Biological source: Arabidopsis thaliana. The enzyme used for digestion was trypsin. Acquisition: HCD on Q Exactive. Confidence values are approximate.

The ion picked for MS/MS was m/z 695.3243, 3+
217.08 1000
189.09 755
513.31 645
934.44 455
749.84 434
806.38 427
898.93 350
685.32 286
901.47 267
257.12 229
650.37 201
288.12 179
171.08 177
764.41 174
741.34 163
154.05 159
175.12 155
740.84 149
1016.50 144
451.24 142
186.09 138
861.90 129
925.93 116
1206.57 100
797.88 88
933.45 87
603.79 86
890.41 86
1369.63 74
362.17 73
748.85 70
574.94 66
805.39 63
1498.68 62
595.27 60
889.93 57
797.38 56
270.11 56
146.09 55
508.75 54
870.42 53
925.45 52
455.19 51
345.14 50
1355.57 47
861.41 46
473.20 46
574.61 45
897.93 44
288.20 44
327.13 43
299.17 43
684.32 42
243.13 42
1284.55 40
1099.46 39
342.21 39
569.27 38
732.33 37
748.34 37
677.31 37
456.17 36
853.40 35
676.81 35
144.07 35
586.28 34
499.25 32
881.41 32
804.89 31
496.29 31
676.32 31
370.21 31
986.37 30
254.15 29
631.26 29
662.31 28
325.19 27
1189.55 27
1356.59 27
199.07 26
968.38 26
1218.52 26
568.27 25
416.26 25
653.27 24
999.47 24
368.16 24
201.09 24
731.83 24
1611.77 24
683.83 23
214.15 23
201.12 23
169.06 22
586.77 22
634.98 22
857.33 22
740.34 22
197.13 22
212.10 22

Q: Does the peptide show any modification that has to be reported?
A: Yes, this peptide has oxidation to kynurenine on W9.

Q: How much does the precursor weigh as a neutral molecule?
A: The m/z less the proton mass (1.00728), all multiplied by 3, is 2082.951 Da.

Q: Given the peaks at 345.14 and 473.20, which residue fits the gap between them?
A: Between the peaks lies a gap of 128.06, matching glutamine (Q), for which the residue mass is 128.06.

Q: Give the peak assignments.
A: 175.12 = y1+, 288.20 = y2+, 416.26 = y3+, 513.31 = y4+, 650.37 = y5+, 764.41 = y6+, 901.47 = y7+, 451.24 = y7++, 1016.50 = y8+, 508.75 = y8++, 1206.57 = y9+, 603.79 = y9++, 1369.63 = y10+, 685.32 = y10++, 1498.68 = y11+, 749.84 = y11++, 1611.77 = y12+, 806.38 = y12++, 870.42 = y13++, 898.93 = y14++, 934.44 = y15++, 217.08 = b2+, 288.12 = b3+, 345.14 = b4+, 473.20 = b5+, 586.28 = b6+, 496.29 = y4-NH3+, 999.47 = y8-NH3+, 1189.55 = y9-NH3+, 595.27 = y9-NH3++, 676.32 = y10-H2O++, 676.81 = y10-NH3++, 740.84 = y11-H2O++, 741.34 = y11-NH3++, 797.38 = y12-H2O++, 797.88 = y12-NH3++, 861.41 = y13-H2O++, 861.90 = y13-NH3++, 889.93 = y14-H2O++, 890.41 = y14-NH3++, 925.45 = y15-H2O++, 925.93 = y15-NH3++, 199.07 = b2-H2O+, 270.11 = b3-H2O+, 327.13 = b4-H2O+, 455.19 = b5-H2O+, 456.17 = b5-NH3+, 568.27 = b6-H2O+, 189.09 = a2+, 186.09 = int GQ, 201.09 = int EA, 243.13 = int IE, 257.12 = int AGQ, 299.17 = int GQI, 370.21 = int AGQI, 677.31 = y10-NH3++ isotope

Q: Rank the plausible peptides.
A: SEAGQIEYW(kyn)DHNHPQLR (0.90)

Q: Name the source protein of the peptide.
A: 12S seed storage protein CRC (CRC, Q96318), residues 53 to 69; the same sequence is also encoded elsewhere (other genes: 2).

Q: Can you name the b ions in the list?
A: b2, b3, b4, b5 and b6.